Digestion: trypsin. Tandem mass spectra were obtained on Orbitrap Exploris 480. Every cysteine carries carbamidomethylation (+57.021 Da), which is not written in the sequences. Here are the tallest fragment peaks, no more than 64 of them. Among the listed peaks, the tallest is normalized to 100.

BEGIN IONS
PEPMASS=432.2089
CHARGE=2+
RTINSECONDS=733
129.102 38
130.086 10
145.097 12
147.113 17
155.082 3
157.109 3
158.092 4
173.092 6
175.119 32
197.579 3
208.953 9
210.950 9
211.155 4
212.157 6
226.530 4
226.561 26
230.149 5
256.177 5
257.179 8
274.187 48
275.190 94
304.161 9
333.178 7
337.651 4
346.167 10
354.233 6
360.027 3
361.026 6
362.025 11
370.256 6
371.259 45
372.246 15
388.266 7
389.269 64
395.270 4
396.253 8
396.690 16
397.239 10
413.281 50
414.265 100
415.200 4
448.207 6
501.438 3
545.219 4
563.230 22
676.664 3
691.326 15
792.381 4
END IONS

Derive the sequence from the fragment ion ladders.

Precursor at m/z 432.2089 and 2+, hence neutral mass 862.403 Da.

y-ion ladder, read starting at the C-terminus, from H2O plus a proton (19.018):
y1 147.113: +128.095 = K
y(n) 333.178: +186.065 = a gap that could be W, or A + D, or E + G
y(n) 448.207: +115.029 = D
y(n) 563.230: +115.023 = D
y(n) 691.326: +128.096 = K
y(n) 792.381: +101.055 = T
Subtract the last y ion from the whole peptide (MH+): 71.03 = A

These steps get as far as ATKDD[186.065]K, leaving the gaps open.

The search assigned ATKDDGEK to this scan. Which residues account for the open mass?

Gap 186.065 -> GE (186.064)
The peptide's calculated mass is 862.403 Da.

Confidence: 99%
Marked peaks:
- 129.10: y1-18
- 563.23: y5
- 147.11: y1
- 396.69: y7^2
- 691.33: y6
- 145.10: a2
- 130.09: y1-17
- 346.17: y6^2
- 333.18: y3
- 448.21: y4
- 173.09: b2
- 545.22: y5-18
- 792.38: y7
- 337.65: y6-17^2
- 155.08: b2-18